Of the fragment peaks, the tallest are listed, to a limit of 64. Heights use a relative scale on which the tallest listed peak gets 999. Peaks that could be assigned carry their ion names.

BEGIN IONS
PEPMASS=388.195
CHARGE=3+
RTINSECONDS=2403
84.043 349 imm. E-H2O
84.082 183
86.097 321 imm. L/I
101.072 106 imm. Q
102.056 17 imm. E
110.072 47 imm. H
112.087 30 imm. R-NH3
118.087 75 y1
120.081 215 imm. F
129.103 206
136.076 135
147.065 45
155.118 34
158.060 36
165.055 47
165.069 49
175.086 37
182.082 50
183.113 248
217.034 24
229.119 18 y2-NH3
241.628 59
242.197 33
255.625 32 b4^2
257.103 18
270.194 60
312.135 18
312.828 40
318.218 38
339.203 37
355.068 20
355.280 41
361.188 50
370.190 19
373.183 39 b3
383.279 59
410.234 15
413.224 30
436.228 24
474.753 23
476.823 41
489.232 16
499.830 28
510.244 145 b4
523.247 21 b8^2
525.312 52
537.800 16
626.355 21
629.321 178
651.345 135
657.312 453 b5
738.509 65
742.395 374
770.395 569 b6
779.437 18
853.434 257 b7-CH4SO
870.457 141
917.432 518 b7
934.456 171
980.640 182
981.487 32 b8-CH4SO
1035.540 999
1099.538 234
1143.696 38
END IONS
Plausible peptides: {"SERHFIM(+15.99)QV": 0.99}
Modifications: oxidation on M7 | Calculated monoisotopic mass: 1161.5601 Da | Explained intensity: 43% | Backbone bonds with an ion: 6 of 8 | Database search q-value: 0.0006 | Protein's organism: Homo sapiens | Order taken from the database: S1-R3
Further peaks fit a co-eluting peptide: RILKARLEY [z=3] - 182.082 (y1), 270.194 (b2), 383.279 (b3), 651.345 (y5), 738.509 (b6), 779.437 (y6), 980.640 (b8)

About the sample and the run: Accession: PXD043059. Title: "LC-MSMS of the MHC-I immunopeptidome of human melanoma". The analysed material came from Homo sapiens. Sample conditions: extract: MHC class I immunoprecipitated peptides. The peptides were not produced by a protease digestion step. The instrument used was orbitrap.